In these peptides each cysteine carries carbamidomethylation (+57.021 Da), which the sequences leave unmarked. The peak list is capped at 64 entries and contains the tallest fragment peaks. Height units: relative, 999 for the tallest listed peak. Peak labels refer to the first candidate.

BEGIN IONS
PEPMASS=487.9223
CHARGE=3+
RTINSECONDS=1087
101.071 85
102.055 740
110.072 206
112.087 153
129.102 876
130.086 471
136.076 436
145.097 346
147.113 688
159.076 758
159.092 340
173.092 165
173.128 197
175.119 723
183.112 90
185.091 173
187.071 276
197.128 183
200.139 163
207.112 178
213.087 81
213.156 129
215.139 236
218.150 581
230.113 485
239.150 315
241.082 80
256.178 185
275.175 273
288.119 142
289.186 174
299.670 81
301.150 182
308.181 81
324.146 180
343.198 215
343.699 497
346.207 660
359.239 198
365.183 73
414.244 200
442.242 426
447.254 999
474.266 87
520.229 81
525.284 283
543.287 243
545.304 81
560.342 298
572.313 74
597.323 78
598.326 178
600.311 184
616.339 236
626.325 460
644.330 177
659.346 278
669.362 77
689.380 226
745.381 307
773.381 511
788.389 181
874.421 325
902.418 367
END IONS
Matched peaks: y1 = 147.11; y2 = 218.15; y3 = 289.19; y3(2+) = 145.10; y4 = 346.21; y5 = 447.25; y6 = 560.34; y7 = 689.38; b2 = 256.18; b4 = 442.24; b5 = 543.29; b6 = 644.33; b7 = 773.38; b8 = 902.42; y1-18 = 129.10; y1-17 = 130.09; y2-18 = 200.14; b2-17 = 239.15; b5-18 = 525.28; b6-18 = 626.33; a4 = 414.24; a6 = 616.34; a7 = 745.38; a8 = 874.42; int. TG = 159.08; int. GE = 187.07; int. IT-18 = 197.13; int. IT = 215.14; int. TGA = 230.11; int. GET = 288.12; int. TGAA = 301.15; int. ITGA = 343.20; imm(E) = 102.06; imm(R-17) = 112.09
Best hit: VRGETTEEITGAAK
Confidence: near certain
Other possibilities: none found
Modifications: none
Share of listed intensity explained: 70%
Backbone bonds with an ion: 11 of 13
Source protein: Anthranilate phosphoribosyltransferase (trpD, A0A1I7NWD1)
Location: 58-71
Precursor neutral mass: 1460.745 Da
Order not fixed by the main ion series: V1-R2, G3-E4

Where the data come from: Species of origin: Hyphomicrobium sp. MC8b. Recorded for this sample: strain: MC8b; material: cells; medium: mineral minimal medium; time: exponential phase; genome: PRJEB40967. Digestion protease: trypsin. Instrument used: Q Exactive HF.